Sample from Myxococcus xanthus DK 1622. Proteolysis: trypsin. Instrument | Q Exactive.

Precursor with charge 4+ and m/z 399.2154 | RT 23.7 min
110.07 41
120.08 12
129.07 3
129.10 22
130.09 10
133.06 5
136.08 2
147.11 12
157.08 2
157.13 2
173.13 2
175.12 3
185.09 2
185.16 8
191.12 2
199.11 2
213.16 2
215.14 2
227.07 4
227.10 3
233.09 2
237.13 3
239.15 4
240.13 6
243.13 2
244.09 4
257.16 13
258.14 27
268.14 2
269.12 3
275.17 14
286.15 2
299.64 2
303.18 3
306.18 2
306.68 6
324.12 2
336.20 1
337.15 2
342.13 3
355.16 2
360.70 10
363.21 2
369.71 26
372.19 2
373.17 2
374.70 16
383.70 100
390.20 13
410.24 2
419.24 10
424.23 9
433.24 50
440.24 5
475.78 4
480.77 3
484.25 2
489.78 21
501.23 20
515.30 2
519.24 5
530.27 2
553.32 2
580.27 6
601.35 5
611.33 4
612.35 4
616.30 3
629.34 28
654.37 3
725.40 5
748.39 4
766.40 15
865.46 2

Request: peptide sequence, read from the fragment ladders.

With a charge of 4+, the precursor at m/z 399.2154 amounts to 1592.832 Da as a neutral molecule.

From a start of water plus a proton (19.018), the y ions read from the C-terminal end:
y1 147.11: +128.09 = K
y2 275.17: +128.06 = Q
y3 390.20: +115.03 = D
y4 519.24: +129.04 = E
y5 616.30: +97.06 = P
MH+ - last y ion: 977.54 = a gap, left open

b series, read from the N-terminus, starting from a proton (1.007):
b2 286.15: +285.14 = a gap that fits E + R, or V + W (order open)
b4 530.27: +244.12 = a gap that fits F + P, or L/I + M (order open)
b5 629.34: +99.07 = V
b6 766.40: +137.06 = H
b7 865.46: +99.06 = V

Between the cleavages of b 865.46 and y 616.30, by the precursor mass: 113.09 = L/I

What the steps support is [285.14 Da][244.12 Da]VHVLPEDQK; they leave the rest open. L stands for leucine or isoleucine, which have the same mass.

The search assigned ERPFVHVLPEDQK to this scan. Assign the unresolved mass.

ER weighs 285.144, for the gap of 285.14.
PF weighs 244.121, for the gap of 244.12.
The whole peptide comes to 1592.831 Da, against 1592.832 measured.

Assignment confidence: 99%
Ion assignments: y1 = 147.11, y2 = 275.17, y3 = 390.20, y4 = 519.24, y5 = 616.30, b2 = 286.15, b4 = 530.27, b5 = 629.34, b6 = 766.40, b6++ = 383.70, b7 = 865.46, b7++ = 433.24, b8++ = 489.78, y1-H2O = 129.10, y1-NH3 = 130.09, y2-H2O = 257.16, y2-NH3 = 258.14, y3-H2O = 372.19, y3-NH3 = 373.17, y4-H2O = 501.23, y5-H2O++ = 299.64, b2-H2O = 268.14, b2-NH3 = 269.12, b5-H2O = 611.33, b6-H2O = 748.39, b6-H2O++ = 374.70, b7-H2O++ = 424.23, b8-H2O++ = 480.77, a5 = 601.35, int. VL-CO = 185.16, int. PE-CO = 199.11, int. VL = 213.16, int. PE = 227.10, int. VH = 237.13, int. DQ = 244.09, int. PED-H2O = 324.12, int. VHV = 336.20, int. PED = 342.13, imm H = 110.07, imm F = 120.08